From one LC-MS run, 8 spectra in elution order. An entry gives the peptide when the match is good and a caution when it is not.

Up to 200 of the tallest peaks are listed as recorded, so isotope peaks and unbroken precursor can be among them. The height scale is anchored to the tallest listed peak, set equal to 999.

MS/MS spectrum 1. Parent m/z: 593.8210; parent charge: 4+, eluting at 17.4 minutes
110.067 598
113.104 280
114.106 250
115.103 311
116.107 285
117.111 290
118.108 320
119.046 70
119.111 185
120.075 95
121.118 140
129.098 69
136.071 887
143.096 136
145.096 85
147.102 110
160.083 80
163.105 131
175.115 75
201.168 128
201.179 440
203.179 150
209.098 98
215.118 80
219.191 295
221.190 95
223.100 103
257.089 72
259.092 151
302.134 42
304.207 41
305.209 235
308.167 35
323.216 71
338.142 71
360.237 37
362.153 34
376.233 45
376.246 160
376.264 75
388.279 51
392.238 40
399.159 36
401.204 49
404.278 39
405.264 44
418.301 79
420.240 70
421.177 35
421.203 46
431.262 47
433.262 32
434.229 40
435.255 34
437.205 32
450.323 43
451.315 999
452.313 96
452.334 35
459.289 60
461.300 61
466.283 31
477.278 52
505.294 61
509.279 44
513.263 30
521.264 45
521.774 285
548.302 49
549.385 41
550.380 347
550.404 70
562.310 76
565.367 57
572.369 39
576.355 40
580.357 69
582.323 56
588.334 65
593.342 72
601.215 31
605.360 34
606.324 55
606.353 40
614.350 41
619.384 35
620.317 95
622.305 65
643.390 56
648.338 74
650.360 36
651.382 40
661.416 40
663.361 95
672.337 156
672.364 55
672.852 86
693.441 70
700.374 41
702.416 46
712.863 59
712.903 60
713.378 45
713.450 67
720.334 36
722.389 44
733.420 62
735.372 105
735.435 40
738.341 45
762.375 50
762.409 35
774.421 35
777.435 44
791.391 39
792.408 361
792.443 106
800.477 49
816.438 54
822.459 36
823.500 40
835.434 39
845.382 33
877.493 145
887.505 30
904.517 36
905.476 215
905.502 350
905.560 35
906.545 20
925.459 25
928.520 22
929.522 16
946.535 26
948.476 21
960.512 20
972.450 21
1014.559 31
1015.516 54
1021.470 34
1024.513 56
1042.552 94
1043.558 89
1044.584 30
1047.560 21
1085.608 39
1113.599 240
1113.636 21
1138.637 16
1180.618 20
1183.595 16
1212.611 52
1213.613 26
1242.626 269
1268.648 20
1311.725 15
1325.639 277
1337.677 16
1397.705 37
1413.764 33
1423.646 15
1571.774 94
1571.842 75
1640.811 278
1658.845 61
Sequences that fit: {"[iTRAQ8plex]-ATEEGIHAETVESYVK[iTRAQ8plex] selected as M+1": "firm, 99%"}
Peak identities:
y1: 451.32
y2: 550.38
y3: 713.45
y4: 800.48
b1: 376.25
b4: 735.37
b5: 792.41
b6: 905.48
b7: 1042.55
b7^2: 521.77
b8: 1113.60
b9: 1242.63
b10^2: 672.34
b12: 1571.77
b13: 1658.85
y4-NH3^2: 392.24
y9-H2O: 1311.73
b2-H2O: 459.29
b3-H2O: 588.33
b7-H2O: 1024.51
b10-H2O: 1325.64
b11-H2O^2: 712.86
b13-H2O: 1640.81
a6: 877.49
int(AET): 302.13
int(HAE): 338.14
tag ion: 305.21
reporter ion: 113.10
reporter ion: 114.11
reporter ion: 115.10
reporter ion: 116.11
reporter ion: 117.11
reporter ion: 118.11
reporter ion: 119.11
reporter ion: 121.12
b7+i: 1043.56

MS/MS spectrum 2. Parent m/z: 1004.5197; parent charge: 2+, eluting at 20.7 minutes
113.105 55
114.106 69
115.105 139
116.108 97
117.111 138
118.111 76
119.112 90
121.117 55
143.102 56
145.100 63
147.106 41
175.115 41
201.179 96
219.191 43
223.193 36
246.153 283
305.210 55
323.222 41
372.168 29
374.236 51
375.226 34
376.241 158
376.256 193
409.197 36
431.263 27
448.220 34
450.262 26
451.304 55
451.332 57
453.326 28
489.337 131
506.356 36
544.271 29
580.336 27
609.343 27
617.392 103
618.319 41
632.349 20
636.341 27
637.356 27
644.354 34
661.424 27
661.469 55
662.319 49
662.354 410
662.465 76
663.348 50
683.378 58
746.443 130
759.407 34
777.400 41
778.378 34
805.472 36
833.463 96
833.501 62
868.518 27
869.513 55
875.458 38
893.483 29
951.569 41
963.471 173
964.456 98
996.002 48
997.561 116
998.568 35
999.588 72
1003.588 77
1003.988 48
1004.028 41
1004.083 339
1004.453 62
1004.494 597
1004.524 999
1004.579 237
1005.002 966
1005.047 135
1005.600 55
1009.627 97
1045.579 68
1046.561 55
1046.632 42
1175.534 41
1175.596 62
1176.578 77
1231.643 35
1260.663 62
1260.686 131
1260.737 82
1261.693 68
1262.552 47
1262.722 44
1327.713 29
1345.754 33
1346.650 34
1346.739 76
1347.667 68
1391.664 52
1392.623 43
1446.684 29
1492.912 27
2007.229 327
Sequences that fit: {"[iTRAQ8plex]-AIQESPDWN[Deamidated]TLSDAR": "good, 90%"}
Peak identities:
y2: 246.15
y4: 448.22
y6: 662.35
y8: 963.47
y10: 1175.53
y11: 1262.55
b1: 376.26
b2: 489.34
b3: 617.39
b4: 746.44
b5: 833.46
b8: 1231.64
b9: 1346.65
y5-NH3: 544.27
y6-H2O: 644.35
prec-NH3^2: 996.00
reporter ion: 113.11
reporter ion: 114.11
reporter ion: 115.11
reporter ion: 116.11
reporter ion: 117.11
reporter ion: 118.11
reporter ion: 119.11
reporter ion: 121.12

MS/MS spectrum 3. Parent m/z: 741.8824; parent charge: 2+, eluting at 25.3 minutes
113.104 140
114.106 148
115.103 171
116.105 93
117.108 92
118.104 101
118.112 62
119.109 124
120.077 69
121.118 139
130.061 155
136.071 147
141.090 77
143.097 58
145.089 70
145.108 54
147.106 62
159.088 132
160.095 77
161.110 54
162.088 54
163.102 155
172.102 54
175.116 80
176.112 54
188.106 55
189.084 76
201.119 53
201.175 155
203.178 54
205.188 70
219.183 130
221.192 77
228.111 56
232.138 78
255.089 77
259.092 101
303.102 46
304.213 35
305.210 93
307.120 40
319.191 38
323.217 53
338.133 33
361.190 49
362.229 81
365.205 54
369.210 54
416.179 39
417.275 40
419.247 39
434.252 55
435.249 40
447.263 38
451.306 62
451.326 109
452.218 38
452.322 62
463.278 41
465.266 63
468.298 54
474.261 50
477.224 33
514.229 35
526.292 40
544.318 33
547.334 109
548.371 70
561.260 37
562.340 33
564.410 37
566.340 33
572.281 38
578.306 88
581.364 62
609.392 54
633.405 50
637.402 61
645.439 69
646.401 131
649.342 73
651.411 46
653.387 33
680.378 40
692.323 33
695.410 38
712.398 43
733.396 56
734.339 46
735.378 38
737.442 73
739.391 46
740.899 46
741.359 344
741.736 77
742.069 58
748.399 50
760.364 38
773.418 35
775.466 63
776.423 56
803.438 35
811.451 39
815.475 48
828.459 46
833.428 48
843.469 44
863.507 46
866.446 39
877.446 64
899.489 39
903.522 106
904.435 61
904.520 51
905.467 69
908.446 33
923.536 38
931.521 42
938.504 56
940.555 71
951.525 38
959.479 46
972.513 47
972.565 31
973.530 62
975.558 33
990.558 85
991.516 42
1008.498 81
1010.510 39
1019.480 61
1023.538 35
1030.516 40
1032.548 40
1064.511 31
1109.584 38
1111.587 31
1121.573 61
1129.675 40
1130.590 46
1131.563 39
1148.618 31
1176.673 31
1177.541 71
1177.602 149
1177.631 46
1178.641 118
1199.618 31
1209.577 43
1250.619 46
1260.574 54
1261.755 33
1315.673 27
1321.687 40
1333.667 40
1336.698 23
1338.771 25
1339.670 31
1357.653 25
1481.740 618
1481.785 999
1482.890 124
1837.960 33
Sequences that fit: {"[iTRAQ8plex]-GTDAVEMLEGR selected as M+1": "good, 90%"}
Peak identities:
y1: 175.12
y2: 232.14
y3: 361.19
y4: 474.26
y6: 734.34
y7: 833.43
y8: 904.44
y9: 1019.48
b1: 362.23
b2: 463.28
b3: 578.31
b4: 649.34
b5: 748.40
b6: 877.45
b7: 1008.50
b8: 1121.57
b9: 1250.62
prec: 1481.74
tag ion: 305.21
reporter ion: 113.10
reporter ion: 114.11
reporter ion: 115.10
reporter ion: 116.11
reporter ion: 117.11
reporter ion: 118.10
reporter ion: 118.11
reporter ion: 119.11
reporter ion: 121.12

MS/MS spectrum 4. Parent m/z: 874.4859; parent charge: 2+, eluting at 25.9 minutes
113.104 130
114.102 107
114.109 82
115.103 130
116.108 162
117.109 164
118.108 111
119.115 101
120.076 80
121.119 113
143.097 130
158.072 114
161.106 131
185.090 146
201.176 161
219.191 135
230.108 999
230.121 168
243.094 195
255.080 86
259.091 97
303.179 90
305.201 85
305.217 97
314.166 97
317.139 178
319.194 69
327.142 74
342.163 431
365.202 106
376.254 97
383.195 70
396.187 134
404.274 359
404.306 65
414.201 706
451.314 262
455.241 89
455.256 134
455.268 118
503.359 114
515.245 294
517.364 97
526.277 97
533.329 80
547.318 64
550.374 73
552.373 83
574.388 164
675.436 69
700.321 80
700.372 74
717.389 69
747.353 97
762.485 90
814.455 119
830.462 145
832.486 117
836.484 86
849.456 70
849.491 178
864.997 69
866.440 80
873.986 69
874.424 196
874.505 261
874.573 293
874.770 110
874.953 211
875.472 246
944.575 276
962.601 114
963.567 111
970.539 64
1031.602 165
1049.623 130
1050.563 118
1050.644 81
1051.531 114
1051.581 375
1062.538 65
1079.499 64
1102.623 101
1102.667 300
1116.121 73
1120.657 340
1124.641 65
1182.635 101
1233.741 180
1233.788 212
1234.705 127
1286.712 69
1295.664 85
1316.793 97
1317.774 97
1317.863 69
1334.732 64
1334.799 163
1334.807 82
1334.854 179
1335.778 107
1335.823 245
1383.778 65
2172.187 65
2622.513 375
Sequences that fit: {"[iTRAQ8plex]-VVATSSISAITPSPN": "firm, 99%"}
Peak identities:
y4: 414.20
y5: 515.25
b1: 404.27
b2: 503.36
b3: 574.39
b4: 675.44
b5: 762.49
b6: 849.49
b7: 962.60
b8: 1049.62
b9: 1120.66
b10: 1233.74
b11: 1334.80
y4-H2O: 396.19
b7-H2O: 944.58
b8-H2O: 1031.60
b9-H2O: 1102.62
b11-H2O: 1316.79
int(TPSP): 383.20
tag ion: 305.22
reporter ion: 113.10
reporter ion: 114.10
reporter ion: 114.11
reporter ion: 115.10
reporter ion: 116.11
reporter ion: 117.11
reporter ion: 118.11
reporter ion: 119.12
reporter ion: 121.12

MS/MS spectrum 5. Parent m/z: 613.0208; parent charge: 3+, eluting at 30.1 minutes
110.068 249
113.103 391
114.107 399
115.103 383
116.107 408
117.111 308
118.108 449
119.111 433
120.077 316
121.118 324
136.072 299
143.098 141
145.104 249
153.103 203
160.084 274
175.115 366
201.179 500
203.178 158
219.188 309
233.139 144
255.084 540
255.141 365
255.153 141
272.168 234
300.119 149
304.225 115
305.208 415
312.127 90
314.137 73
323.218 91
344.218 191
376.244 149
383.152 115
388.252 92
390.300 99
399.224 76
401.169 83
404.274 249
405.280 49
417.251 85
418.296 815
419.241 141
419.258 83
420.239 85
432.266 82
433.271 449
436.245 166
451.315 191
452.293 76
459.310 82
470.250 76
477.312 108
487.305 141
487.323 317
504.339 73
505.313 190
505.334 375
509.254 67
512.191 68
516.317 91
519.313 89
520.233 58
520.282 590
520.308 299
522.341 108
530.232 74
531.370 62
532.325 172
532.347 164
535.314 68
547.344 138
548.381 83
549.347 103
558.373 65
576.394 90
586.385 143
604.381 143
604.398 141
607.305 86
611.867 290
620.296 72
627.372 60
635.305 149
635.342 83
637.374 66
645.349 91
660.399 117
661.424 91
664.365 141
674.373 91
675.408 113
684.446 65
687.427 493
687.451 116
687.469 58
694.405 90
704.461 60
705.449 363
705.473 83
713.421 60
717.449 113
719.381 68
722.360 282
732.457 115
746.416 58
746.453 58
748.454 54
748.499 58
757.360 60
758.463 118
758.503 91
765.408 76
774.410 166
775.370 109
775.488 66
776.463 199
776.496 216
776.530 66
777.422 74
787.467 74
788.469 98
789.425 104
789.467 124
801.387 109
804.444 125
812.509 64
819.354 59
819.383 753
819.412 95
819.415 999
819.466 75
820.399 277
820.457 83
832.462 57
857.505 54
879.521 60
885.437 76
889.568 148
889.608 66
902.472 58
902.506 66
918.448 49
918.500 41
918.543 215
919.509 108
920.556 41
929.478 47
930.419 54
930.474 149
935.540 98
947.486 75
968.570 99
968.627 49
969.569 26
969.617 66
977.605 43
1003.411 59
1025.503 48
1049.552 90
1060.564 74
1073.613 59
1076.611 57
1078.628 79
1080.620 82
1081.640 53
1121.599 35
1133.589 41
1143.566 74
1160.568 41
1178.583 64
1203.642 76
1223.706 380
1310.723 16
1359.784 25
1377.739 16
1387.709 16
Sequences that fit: {"[iTRAQ8plex]-ISVTALQPSDTFPR selected as M+1": "firm, 98%"}
Peak identities:
y2: 272.17
y3: 419.24
y4: 520.28
y5: 635.31
y6: 722.36
y7: 819.41
y9: 1060.56
b1: 418.30
b2: 505.33
b3: 604.40
b4: 705.45
b5: 776.50
b6: 889.57
y2-NH3: 255.14
y7-H2O: 801.39
y8-NH3: 930.42
b2-H2O: 487.32
b3-H2O: 586.39
b4-H2O: 687.43
b5-H2O: 758.46
a1: 390.30
a3: 576.39
int(PSD): 300.12
int(PSDT): 401.17
reporter ion: 113.10
reporter ion: 114.11
reporter ion: 115.10
reporter ion: 116.11
reporter ion: 117.11
reporter ion: 118.11
reporter ion: 119.11
reporter ion: 121.12

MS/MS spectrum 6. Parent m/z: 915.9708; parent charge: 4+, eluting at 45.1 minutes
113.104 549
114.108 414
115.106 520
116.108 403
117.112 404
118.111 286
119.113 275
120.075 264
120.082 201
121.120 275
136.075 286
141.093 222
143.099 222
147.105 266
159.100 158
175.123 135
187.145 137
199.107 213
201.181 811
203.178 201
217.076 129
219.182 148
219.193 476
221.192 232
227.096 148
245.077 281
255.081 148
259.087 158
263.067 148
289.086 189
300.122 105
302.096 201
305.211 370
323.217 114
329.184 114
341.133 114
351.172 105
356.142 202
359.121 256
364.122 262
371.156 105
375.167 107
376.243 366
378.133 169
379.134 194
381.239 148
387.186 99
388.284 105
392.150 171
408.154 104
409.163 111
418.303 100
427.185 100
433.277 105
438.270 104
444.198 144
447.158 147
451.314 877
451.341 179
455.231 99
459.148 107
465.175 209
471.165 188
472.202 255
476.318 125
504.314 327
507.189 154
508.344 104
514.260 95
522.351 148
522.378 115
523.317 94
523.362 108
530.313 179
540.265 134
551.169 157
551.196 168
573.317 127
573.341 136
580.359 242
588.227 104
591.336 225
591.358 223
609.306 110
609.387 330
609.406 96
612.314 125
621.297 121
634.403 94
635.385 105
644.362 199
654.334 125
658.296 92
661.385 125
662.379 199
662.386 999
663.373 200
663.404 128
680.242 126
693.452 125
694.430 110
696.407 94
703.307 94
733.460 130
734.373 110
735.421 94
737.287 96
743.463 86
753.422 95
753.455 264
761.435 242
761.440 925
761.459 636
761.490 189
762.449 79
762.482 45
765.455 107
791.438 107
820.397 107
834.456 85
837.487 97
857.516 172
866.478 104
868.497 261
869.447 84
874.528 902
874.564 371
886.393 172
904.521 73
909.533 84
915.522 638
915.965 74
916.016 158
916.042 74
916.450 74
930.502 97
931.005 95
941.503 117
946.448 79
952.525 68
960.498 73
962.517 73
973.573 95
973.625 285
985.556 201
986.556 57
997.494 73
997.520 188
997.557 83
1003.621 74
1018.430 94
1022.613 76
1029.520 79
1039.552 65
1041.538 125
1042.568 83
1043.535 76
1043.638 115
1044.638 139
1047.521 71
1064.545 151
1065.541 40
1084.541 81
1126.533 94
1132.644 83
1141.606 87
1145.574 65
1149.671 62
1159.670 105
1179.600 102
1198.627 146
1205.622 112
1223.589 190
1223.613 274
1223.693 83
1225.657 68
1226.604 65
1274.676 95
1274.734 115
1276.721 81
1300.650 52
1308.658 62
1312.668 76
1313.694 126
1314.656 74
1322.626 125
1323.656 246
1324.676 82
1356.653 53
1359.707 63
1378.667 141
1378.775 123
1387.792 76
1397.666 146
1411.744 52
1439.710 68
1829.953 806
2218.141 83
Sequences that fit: {"[iTRAQ8plex]-AGASAVLVADDIDENLITM[Oxidation]DTPEEDGSSAK[iTRAQ8plex] selected as M+2": "fair, 75%", "[iTRAQ8plex]-AGASAVLVADDIDEN[Deamidated]LITM[Oxidation]DTPEEDGSSAK[iTRAQ8plex] selected as M+1": "speculative, 10%"}
Peak identities (top candidate):
y1: 451.31
y2: 522.35
y3: 609.39
y4: 696.41
y5: 753.46
y7: 997.52
y8: 1126.53
y9: 1223.61
y9^2: 612.31
y10: 1324.68
y11: 1439.71
b1: 376.24
b2: 433.28
b3: 504.31
b4: 591.34
b5: 662.38
b6: 761.44
b7: 874.53
b9: 1044.64
b10: 1159.67
b11: 1274.68
b12: 1387.79
y5-H2O: 735.42
b4-H2O: 573.34
b5-H2O: 644.36
a3: 476.32
int(ADD): 302.10
int(ASAV): 329.18
int(DEN): 359.12
int(IDEN): 472.20
tag ion: 305.21
reporter ion: 113.10
reporter ion: 114.11
reporter ion: 115.11
reporter ion: 116.11
reporter ion: 117.11
reporter ion: 118.11
reporter ion: 119.11
reporter ion: 121.12
b6+i: 762.45

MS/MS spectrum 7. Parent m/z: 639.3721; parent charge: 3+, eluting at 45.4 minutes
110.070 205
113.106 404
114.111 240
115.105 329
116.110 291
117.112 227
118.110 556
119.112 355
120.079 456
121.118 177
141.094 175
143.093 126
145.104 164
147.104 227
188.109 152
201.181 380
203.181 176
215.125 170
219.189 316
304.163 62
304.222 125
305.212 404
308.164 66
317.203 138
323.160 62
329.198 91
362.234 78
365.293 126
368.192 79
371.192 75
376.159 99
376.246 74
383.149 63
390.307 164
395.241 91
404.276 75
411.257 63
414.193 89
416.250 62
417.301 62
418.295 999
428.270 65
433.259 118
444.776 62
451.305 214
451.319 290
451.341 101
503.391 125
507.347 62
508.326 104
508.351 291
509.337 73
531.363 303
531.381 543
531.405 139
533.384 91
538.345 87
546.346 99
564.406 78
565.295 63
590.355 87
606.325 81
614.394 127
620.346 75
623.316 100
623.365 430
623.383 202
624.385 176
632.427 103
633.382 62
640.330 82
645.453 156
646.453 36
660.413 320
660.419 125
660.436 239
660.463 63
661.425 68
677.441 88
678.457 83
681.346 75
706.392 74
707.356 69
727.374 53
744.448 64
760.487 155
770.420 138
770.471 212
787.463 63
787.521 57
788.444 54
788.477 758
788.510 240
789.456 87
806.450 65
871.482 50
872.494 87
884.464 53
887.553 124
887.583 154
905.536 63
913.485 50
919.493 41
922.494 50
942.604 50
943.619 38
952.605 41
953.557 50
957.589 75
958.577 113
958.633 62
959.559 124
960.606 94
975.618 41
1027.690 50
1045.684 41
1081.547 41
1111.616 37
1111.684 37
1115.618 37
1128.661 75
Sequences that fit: {"[iTRAQ8plex]-LIEQVASTFN[Deamidated]GK[iTRAQ8plex]": "good, 95%"}
Peak identities:
y1: 451.32
y3: 623.37
y4: 770.42
y5: 871.48
b1: 418.30
b2: 531.38
b3: 660.42
b4: 788.48
b5: 887.55
b6: 958.58
b4-H2O: 770.47
b8-H2O: 1128.66
a1: 390.31
a2: 503.39
a3: 632.43
a4: 760.49
int(IEQ): 371.19
tag ion: 305.21
reporter ion: 113.11
reporter ion: 114.11
reporter ion: 115.11
reporter ion: 116.11
reporter ion: 117.11
reporter ion: 118.11
reporter ion: 119.11
reporter ion: 121.12
b3+i: 661.43

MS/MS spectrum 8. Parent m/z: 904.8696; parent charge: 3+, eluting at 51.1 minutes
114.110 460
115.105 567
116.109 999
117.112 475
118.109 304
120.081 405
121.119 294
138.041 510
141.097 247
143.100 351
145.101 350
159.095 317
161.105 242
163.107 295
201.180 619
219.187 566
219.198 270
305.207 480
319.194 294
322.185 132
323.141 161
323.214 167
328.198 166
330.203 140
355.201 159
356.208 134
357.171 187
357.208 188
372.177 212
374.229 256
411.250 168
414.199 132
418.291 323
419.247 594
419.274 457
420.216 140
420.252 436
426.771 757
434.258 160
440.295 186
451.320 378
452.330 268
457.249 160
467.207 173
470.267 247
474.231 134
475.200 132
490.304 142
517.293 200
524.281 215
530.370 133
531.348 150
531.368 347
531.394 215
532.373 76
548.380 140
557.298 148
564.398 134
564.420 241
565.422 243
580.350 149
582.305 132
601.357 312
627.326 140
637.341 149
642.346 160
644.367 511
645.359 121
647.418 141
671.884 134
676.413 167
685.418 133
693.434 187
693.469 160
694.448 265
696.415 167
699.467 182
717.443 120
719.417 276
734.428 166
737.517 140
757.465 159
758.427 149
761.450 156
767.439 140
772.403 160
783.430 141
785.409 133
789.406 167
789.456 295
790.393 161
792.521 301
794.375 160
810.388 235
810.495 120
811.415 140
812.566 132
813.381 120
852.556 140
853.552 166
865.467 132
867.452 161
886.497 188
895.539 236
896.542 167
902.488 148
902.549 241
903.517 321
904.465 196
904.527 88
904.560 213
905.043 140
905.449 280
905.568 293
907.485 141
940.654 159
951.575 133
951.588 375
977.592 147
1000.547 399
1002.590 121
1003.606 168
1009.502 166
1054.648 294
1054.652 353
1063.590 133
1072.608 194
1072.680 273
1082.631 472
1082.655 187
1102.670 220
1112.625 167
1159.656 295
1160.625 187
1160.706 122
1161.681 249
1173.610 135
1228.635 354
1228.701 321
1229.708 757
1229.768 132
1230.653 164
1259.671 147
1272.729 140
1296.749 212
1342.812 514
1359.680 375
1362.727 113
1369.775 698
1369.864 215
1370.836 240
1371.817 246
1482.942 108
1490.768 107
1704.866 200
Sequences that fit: {"[iTRAQ8plex]-K[iTRAQ8plex]DVMFLPISGLIGTNLQTR selected as M+1": "fair, 70%", "anything else": "speculative, 30%"}
Peak identities:
y7: 789.41
y8: 902.49
y10: 1072.61
y11: 1159.66
y12: 1272.73
y13: 1369.78
b1: 737.52
b2^2: 426.77
b3: 951.59
b4: 1082.66
b5: 1229.71
b6: 1342.81
y7-NH3: 772.40
a4: 1054.65
prec^3: 904.53
reporter ion: 114.11
reporter ion: 115.11
reporter ion: 116.11
reporter ion: 117.11
reporter ion: 118.11
reporter ion: 121.12

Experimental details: The sample was sourced from Arachis hypogaea. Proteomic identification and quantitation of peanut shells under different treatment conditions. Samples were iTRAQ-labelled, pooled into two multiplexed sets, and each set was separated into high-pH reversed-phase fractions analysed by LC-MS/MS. Recorded for this sample: run type: fraction series; material: shell; extract: high-pH reversed-phase peptide fraction; itraq channels: mixed treatment conditions. The enzyme used for digestion was trypsin. Mass spectrometer: TripleTOF 5600.